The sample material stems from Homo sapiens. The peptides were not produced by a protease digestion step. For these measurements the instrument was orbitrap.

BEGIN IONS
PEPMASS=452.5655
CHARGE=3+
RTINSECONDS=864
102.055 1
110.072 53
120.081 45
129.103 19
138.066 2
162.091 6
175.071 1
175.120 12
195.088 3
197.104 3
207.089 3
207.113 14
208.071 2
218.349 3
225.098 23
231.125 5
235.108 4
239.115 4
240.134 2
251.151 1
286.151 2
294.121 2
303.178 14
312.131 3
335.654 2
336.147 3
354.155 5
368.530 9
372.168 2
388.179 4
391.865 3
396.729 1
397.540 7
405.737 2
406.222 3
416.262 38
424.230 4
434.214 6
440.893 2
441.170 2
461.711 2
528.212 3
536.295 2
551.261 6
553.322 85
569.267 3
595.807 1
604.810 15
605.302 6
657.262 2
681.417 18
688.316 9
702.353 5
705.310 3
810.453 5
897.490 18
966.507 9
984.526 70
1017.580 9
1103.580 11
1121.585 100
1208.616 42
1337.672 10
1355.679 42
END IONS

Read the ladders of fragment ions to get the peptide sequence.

The precursor has m/z 452.5655 and charge 3+, which gives a neutral mass of 1354.675 Da.

The y ions, taken from the C-terminus, build up from water plus a proton (19.018):
y1 175.120: +156.102 = R
y2 303.178: +128.058 = Q
y3 416.262: +113.084 = L/I
y4 553.322: +137.060 = H
y5 681.417: +128.095 = K
y6 810.453: +129.036 = E
y7 897.490: +87.037 = S
y8 984.526: +87.036 = S
y9 1121.585: +137.059 = H
y10 1208.616: +87.031 = S
Subtract the last y ion from the whole peptide (MH+): 147.07 = F

The b ions, taken from the N-terminus, build up from a proton (1.007):
b2 235.108: +234.101 = perhaps A + Y, or F + S, or H + P (order unknown)
b3 372.168: +137.060 = H

Peptide matched to the spectrum: FSHSSEKHIQR, computed mass 1354.674 Da. Note that the steps do not separate L from I.

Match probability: 0.99
What each peak is:
- 102.055: immonium E
- 110.072: immonium H
- 120.081: immonium F
- 175.071: internal SS
- 175.120: y1
- 197.104: internal SH-CO
- 207.089: internal SH-H2O
- 207.113: a2
- 225.098: internal SH
- 235.108: b2
- 251.151: internal HI
- 286.151: y2-NH3
- 294.121: internal SHS-H2O
- 303.178: y2
- 312.131: internal SHS
- 354.155: b3-H2O
- 372.168: b3
- 396.729: y6-H2O++
- 405.737: y6++
- 416.262: y3
- 461.711: b8-H2O++
- 536.295: y4-NH3
- 553.322: y4
- 595.807: y10-H2O++
- 604.810: y10++
- 657.262: b6-H2O
- 681.417: y5
- 810.453: y6
- 897.490: y7
- 966.507: y8-H2O
- 984.526: y8
- 1103.580: y9-H2O
- 1121.585: y9
- 1208.616: y10
- 1355.679: p